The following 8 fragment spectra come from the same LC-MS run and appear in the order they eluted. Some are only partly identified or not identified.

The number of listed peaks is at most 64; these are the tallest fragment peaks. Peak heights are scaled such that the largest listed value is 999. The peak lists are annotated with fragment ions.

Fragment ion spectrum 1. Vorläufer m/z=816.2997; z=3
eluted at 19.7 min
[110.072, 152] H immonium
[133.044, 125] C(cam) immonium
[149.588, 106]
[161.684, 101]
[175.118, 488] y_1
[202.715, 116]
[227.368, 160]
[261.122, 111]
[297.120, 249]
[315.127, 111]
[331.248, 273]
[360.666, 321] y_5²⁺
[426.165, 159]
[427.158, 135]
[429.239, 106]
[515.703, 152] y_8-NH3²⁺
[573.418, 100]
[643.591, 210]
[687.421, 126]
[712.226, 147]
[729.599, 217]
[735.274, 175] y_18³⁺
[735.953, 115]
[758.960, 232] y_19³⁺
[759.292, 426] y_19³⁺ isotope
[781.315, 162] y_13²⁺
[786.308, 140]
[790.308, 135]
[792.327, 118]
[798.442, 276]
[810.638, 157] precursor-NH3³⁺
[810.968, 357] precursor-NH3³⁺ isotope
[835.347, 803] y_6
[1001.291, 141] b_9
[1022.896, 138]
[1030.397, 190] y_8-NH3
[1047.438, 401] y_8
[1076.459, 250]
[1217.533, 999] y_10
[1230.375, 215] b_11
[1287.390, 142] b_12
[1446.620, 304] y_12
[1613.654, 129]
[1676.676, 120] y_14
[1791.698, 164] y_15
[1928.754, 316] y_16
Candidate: GDAC[Carbamidomethyl]DHDDDNDGIPDDK[Formyl]DNC[Carbamidomethyl]R
Match probability: 30%
Next best: something else (prob. 70%)

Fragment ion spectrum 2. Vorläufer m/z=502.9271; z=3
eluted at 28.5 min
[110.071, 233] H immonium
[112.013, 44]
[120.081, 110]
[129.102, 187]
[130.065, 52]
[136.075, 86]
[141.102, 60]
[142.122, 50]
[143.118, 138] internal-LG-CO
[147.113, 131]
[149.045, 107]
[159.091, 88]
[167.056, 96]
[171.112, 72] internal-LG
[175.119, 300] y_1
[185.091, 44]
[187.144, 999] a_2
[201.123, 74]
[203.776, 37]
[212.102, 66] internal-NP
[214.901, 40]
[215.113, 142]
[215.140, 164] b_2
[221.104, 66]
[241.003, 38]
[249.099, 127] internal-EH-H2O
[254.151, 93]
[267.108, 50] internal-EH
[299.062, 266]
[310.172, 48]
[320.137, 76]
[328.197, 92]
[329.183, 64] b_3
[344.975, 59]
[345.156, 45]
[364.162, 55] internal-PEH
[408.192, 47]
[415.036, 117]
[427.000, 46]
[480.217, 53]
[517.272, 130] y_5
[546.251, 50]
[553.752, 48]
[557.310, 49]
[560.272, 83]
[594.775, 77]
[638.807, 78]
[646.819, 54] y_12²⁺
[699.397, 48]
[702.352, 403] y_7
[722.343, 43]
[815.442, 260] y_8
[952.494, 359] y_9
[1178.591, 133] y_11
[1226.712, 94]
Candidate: TLNPEHLGQGGVQ[Deamidated]R
Match probability: 95%
Next best: none
Protein: Complement C3 (C3, Q2UVX4)
Residues the ladder does not order: T1-L2, P4-E5, G8-Q9, G10-Q13

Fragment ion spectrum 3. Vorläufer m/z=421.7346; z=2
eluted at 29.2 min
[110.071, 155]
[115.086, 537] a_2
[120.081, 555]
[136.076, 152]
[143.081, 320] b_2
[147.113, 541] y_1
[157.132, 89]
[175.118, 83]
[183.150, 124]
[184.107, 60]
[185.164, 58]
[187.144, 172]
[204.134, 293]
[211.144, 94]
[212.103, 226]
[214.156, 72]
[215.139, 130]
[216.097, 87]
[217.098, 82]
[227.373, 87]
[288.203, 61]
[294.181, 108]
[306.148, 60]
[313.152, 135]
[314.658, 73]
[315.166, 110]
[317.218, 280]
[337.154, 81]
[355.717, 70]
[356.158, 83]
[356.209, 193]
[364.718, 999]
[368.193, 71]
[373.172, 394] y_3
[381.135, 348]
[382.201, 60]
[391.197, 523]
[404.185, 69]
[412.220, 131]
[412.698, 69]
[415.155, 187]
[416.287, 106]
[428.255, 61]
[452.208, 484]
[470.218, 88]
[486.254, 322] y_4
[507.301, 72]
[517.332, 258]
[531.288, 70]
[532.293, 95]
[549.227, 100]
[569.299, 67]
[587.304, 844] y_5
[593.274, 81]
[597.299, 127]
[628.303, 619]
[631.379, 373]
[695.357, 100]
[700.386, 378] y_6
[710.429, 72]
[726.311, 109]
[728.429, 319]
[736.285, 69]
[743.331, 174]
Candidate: AALTID[Dehydrated]EK
Match probability: 60%
Next best: AALTIDE[Dehydrated]K (prob. 30%)
The doubt is over which residue is modified.
Protein: Alpha-1-antiproteinase (SERPINA1, P34955)

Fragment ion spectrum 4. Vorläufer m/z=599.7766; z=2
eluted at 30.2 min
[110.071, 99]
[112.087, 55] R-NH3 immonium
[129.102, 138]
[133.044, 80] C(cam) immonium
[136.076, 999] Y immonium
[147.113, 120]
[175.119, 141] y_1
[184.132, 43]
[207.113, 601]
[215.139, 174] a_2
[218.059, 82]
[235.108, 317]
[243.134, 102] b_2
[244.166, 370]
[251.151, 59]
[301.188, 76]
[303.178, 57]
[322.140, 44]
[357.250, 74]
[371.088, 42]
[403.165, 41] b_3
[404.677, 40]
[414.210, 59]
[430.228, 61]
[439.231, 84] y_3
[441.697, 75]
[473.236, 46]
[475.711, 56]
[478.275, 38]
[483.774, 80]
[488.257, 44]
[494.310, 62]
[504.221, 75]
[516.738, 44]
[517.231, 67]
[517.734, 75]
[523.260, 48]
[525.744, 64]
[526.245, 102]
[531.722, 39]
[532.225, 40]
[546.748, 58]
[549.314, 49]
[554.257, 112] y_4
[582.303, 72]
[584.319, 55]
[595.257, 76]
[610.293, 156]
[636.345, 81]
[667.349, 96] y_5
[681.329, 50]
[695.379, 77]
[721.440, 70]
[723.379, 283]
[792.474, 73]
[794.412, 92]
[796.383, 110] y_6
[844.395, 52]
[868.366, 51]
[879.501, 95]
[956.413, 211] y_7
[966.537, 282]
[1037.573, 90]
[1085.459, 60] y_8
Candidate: LEC[Carbamidomethyl]EIS[Formyl]TYR
Match probability: 85%
Next best: LEC[Carbamidomethyl]EIST[Formyl]YR (prob. 5%)
The doubt is over which residue is modified.
Residues the ladder does not order: T7-Y8

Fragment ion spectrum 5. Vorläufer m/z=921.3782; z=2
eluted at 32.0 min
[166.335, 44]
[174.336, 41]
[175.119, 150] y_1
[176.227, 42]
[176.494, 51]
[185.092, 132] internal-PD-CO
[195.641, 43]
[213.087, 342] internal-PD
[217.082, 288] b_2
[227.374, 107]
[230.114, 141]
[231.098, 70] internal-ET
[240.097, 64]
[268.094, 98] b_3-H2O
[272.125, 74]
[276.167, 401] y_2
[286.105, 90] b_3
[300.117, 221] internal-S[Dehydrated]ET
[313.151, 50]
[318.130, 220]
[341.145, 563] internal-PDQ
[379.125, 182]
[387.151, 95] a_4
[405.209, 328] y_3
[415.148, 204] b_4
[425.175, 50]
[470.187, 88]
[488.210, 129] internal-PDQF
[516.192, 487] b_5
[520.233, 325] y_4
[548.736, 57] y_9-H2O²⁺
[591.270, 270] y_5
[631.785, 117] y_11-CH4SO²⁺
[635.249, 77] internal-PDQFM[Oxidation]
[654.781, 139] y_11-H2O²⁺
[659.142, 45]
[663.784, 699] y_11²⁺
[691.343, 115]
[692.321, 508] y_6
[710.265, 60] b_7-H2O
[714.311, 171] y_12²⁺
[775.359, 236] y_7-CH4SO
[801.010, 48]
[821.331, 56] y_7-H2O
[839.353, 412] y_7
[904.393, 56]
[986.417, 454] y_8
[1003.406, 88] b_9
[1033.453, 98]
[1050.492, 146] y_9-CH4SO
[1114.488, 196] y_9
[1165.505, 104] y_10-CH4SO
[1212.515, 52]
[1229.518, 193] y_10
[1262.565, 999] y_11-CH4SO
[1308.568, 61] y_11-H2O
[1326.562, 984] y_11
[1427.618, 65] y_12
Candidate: ESS[Dehydrated]ETPDQFM[Oxidation]TADETR
Match probability: 65%
Next best: ESSE[Dehydrated]TPDQFM[Oxidation]TADETR (prob. 10%); E[Dehydrated]SSETPDQFM[Oxidation]TADETR (prob. 5%); ES[Dehydrated]SETPDQFM[Oxidation]TADETR (prob. 5%)
The doubt is over which residue is modified.
Protein: CD44 antigen (CD44, P16070)

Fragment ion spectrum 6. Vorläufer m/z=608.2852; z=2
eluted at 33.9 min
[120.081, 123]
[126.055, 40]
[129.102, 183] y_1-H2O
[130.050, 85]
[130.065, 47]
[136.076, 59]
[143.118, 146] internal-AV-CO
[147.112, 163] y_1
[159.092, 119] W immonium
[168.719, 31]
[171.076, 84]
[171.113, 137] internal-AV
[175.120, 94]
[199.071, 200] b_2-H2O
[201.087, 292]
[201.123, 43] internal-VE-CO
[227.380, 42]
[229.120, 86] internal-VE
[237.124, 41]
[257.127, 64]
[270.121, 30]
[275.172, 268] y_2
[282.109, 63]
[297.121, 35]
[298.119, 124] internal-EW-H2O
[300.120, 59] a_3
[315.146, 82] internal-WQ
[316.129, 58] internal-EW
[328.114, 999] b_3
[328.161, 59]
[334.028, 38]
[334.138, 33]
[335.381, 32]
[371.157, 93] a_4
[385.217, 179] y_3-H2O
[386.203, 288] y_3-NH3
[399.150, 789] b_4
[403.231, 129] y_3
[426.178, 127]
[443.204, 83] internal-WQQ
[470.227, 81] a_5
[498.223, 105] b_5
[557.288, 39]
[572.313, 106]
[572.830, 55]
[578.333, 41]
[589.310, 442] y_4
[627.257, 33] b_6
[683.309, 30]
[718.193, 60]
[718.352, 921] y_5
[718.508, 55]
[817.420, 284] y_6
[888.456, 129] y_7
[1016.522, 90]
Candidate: ESE[Dehydrated]AVEWQQK
Match probability: 40%
Next best: ES[Dehydrated]EAVEWQQK (prob. 25%); E[Dehydrated]SEAVEWQQK (prob. 20%)
The doubt is over which residue is modified.
Protein: Moesin (MSN, P26038)

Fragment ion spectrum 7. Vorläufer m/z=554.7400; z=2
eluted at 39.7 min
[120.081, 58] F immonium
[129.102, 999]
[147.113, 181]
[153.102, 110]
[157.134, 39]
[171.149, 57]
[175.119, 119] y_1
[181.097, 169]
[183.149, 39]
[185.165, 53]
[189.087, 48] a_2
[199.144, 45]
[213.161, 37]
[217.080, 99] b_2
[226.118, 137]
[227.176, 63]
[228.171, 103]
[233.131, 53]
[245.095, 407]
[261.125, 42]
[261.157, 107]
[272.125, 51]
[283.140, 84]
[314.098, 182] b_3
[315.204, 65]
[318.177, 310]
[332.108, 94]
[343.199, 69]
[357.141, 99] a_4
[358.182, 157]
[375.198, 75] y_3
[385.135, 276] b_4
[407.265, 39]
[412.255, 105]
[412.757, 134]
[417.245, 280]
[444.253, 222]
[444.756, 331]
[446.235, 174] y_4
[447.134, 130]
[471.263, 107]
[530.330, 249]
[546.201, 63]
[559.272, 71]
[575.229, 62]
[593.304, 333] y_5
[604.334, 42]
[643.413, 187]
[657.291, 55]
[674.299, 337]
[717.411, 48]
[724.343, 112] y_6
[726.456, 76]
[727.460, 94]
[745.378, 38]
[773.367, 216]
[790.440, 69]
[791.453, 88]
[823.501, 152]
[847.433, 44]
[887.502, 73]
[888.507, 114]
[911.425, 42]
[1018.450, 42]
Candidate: ESD[Dehydrated]AMFAAER
Match probability: 45%
Next best: something else (prob. 55%)

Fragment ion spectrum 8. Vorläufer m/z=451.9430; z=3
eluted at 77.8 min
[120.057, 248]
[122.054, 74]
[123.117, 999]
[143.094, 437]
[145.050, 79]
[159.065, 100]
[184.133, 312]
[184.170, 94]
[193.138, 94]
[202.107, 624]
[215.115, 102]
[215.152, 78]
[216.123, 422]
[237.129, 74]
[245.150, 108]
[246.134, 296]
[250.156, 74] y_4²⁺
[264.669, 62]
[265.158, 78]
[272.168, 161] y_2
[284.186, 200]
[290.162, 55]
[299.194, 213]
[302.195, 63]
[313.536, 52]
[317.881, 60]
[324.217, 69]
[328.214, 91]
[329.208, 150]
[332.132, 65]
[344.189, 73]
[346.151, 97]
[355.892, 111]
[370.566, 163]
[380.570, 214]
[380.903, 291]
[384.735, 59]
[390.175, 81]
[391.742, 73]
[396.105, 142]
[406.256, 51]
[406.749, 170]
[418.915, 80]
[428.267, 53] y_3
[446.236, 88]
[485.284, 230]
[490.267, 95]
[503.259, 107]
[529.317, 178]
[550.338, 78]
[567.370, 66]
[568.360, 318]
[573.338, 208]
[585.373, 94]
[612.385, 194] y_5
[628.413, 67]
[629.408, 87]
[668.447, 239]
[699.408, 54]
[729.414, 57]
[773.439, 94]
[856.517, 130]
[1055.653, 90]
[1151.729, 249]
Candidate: SALLERALARPR isolated at M+1
Match probability: 45%
Next best: something else (prob. 55%)

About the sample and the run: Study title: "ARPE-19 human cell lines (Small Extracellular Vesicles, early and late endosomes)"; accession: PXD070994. Origin (species): Homo sapiens. Recorded for this sample: strain: ARPE-19; material: small extracellular vesicles. Protease for the digest: trypsin. Measurements were performed with Q Exactive HF as the instrument.